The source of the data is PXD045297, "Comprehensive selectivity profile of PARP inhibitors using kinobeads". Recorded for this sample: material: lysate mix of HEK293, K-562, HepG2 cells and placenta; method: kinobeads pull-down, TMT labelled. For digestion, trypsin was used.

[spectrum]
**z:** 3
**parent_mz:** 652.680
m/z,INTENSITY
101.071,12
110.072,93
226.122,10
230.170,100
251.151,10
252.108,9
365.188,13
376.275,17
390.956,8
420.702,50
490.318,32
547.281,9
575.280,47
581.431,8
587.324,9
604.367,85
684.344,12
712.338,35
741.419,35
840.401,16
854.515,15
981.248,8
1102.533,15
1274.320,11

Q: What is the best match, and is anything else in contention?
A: [TMT6plex]-QGC[Carbamidomethyl]HQYVIHNNK[TMT6plex] 99%

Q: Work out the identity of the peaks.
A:
| m/z | ion |
|---|---|
| 376.28 | y1 |
| 490.32 | y2 |
| 604.37 | y3 |
| 741.42 | y4 |
| 575.28 | b3 |
| 712.34 | b4 |
| 840.40 | b5 |
| 420.70 | b5(2+) |
| 1102.53 | b7 |
| 547.28 | a3 |
| 684.34 | a4 |
| 251.15 | int. IH |
| 252.11 | int. HN |
| 101.07 | immonium Q |
| 110.07 | immonium H |
| 230.17 | tag ion |